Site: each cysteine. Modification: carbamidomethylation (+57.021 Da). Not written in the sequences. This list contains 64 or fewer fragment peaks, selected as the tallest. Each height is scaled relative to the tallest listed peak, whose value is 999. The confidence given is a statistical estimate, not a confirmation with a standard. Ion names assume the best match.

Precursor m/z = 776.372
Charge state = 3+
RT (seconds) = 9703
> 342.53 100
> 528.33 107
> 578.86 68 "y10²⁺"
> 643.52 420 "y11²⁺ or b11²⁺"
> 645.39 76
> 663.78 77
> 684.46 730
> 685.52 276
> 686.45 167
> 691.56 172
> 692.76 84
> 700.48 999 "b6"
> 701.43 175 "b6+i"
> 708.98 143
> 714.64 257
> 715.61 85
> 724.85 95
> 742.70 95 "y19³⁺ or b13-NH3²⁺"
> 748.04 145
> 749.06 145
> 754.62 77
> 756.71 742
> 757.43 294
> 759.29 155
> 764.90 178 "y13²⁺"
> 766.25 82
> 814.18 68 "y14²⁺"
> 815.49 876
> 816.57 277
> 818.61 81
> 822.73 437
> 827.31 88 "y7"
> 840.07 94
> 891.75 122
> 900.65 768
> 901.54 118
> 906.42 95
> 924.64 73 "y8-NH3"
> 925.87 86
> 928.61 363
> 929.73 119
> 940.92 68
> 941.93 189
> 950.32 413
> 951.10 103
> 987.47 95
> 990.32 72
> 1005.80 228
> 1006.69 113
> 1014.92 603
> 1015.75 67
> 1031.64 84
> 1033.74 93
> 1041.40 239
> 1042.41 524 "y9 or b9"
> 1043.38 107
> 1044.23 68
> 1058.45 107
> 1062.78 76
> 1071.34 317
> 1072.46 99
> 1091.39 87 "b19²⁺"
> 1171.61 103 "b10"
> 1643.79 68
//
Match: TQNIKDVNEENTNNTSKYSK
Reliability: 90%
PTMs: none
Explained intensity: 21%
Cleavages seen: 5 of 19
Protein: Putative sorbitol PTS, EIIBC (srlE, I1W5C6)
Position in protein: 134-153
Neutral mass: 2326.094 Da
Order not shown by the fragments: T1-D6, N8-E10, N11-N13, N14-S19

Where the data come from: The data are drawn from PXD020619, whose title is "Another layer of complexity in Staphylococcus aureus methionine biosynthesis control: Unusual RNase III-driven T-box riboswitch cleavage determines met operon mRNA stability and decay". The specimen is from Staphylococcus aureus subsp. aureus str. Newman. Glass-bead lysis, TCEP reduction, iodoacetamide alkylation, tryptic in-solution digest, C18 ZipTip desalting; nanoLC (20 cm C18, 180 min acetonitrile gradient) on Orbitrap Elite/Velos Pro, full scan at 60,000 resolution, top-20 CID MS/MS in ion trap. Cleaved with trypsin. Method used for fragmentation: CID. MS2 resolution: low (0.5 m/z tolerance).